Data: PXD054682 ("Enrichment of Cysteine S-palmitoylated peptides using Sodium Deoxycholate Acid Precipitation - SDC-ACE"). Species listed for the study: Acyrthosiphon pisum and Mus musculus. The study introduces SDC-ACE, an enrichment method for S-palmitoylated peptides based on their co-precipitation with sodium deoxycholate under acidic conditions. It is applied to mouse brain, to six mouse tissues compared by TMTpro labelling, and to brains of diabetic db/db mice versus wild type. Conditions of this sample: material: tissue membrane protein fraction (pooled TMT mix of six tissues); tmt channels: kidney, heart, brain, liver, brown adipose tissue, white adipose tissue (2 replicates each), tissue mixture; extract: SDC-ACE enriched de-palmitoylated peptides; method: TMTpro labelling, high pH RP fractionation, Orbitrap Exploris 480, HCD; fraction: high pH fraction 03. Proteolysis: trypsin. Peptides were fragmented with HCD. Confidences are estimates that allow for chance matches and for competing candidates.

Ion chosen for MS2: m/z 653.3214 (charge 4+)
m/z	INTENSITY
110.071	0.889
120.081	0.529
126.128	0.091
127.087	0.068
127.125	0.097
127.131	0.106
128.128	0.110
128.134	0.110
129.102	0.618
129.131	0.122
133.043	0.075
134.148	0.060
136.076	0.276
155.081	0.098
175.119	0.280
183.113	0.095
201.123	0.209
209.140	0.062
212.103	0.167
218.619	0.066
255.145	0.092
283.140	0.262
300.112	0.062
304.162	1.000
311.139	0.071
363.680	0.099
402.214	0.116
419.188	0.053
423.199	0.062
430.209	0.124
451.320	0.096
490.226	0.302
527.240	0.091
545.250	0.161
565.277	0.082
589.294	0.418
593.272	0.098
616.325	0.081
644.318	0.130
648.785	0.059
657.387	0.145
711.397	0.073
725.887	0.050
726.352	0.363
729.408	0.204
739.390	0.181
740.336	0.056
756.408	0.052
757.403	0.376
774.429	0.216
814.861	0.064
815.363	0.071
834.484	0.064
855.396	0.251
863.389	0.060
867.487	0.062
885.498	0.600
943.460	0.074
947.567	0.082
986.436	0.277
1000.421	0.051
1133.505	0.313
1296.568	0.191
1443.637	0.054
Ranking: {"EVC[Carbamidomethyl]RVLKPGGAFYFMEHVADER": "99%"}
PTMs: carbamidomethylation on C3; Formula: C116H176N32O33S2; Intensity explained: 75%; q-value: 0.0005
Labelled peaks: imm H at 110.071 | imm F at 120.081 | internal PG-CO at 127.087 | imm C(cam) at 133.043 | imm Y at 136.076 | internal PG at 155.081 | y1 at 175.119 | a2 at 201.123 | internal PGG at 212.103 | internal PGGA at 283.140 | y2 at 304.162 | internal FY at 311.139 | y6++ at 363.680 | y3 at 419.188 | internal HVAD at 423.199 | internal PGGAF at 430.209 | y4 at 490.226 | b4-H2O at 527.240 | b4 at 545.250 | y5 at 589.294 | internal PGGAFY at 593.272 | a5 at 616.325 | b5 at 644.318 | y10++ at 648.785 | y6 at 726.352 | a6 at 729.408 | b13++ at 739.390 | b6 at 757.403 | y14++ at 814.861 | y14++ M+1 at 815.363 | y7 at 855.396 | y15++ at 863.389 | b7-H2O at 867.487 | b7 at 885.498 | y8 at 986.436 | y9 at 1133.505 | y10 at 1296.568 | y11 at 1443.637